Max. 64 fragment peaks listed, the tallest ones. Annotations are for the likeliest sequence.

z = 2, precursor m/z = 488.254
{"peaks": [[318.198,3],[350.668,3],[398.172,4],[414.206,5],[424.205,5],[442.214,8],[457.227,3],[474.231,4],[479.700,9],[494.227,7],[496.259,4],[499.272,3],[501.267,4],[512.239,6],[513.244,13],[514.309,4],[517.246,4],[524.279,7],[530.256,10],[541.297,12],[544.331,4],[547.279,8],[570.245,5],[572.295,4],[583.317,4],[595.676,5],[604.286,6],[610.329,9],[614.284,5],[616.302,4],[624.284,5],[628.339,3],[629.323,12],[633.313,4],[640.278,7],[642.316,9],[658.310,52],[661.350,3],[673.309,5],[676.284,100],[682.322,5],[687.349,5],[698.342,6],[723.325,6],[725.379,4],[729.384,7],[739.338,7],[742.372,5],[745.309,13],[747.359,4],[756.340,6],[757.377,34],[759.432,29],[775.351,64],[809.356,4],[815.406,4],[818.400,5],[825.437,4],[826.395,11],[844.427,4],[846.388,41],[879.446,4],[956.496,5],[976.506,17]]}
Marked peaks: 658.310 (b6); 757.377 (b7); 759.432 (y7); 826.395 (b8-H2O); 530.256 (b5); 729.384 (a7); 512.239 (b5-H2O); 414.206 (b8-NH3++); 844.427 (b8); 499.272 (y5-H2O); 318.198 (y3)
Candidate peptides:
- SENKAQVSL, probability 0.90
- AEKSNQVSI, probability 0.05
Another sequence also explains some of the peaks.
Formula: C40H70N12O16
Theoretical neutral mass: 974.5033 Da
Explained intensity: 25%
Cleavages seen: 5 of 8
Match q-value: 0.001
Stretches of unproven order: S1-E2, N3-A5

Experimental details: The biological source of the sample is Homo sapiens. The study maps the HLA class I immunopeptidome of mesothelioma to find candidate vaccine antigens such as cancer-testis antigens, endogenous retrovirus peptides and modified peptides. This deposit holds four pleural effusion cell samples, one per patient with epithelioid mesothelioma, each analysed once; there is no control group. Recorded for this sample: material: pleural effusion cells; clinical group: epithelioid malignant pleural mesothelioma; extract: HLA class I peptides (W6/32 immunoprecipitation). Protease treatment was omitted before the peptides were measured. Data acquired on Bruker Daltonics timsTOF series.